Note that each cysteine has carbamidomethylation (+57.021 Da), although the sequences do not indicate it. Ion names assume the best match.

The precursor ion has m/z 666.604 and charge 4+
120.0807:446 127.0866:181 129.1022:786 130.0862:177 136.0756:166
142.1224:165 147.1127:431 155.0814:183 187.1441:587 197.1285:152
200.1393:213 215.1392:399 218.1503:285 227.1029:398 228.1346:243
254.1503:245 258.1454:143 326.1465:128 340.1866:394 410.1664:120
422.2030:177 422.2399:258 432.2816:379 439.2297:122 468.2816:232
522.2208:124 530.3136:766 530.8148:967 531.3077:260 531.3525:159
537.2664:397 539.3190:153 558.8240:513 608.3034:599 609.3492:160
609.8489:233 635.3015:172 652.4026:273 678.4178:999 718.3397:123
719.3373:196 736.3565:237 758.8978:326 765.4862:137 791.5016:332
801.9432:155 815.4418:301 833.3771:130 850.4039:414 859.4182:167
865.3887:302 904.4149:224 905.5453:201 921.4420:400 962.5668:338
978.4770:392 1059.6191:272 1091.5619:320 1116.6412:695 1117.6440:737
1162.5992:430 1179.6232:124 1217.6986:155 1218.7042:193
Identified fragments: 129.10: y1-H2O+, 608.30: y5+, 120.08: immonium F, 147.11: y1+, 1162.60: b10+, 850.40: y7+, 921.44: y8+, 537.27: y4+, 340.19: internal PEI, 978.48: b8+, 758.90: b13++, 1091.56: b9+, 865.39: b7+, 815.44: b14++, 422.24: y3+, 736.36: b6+, 468.28: internal KPEI, 904.41: y8-NH3+, 130.09: y1-NH3+, 635.30: b5+, 136.08: immonium Y, 258.15: y2-NH3+, 833.38: y7-NH3+, 522.22: b4+, 718.34: b6-H2O+
Hits:
1) KYDDLTELLAKPEIIANQADFQK (0.99)
Calculated mass: 2662.3854 Da
Backbone bonds with an ion: 15 of 22
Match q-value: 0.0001
Protein match: Peptide chain release factor 1 (prfA, A0A857DP42)
Location: 11-33
Precursor neutral mass: 2662.387 Da
Residues whose order the peaks leave open: K1-D4, K11-E13, N17-Q18, F21-Q22
Further peaks fit a co-eluting peptide: ITGPGNIFVTLAK (2+), giving 215.14: b2+, 218.15: y2+, 432.28: y4+, 531.35: y5+, 678.42: y6+, 791.50: y7+, 905.55: y8+, 962.57: y9+, 1059.62: y10+, 1116.64: y11+

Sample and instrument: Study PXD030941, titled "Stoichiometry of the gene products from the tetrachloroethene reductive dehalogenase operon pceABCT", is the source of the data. The sample analysed here came from Dehalobacter restrictus. For digestion, trypsin was used. Spectra from Orbitrap Exploris 480, fragmentation method HCD.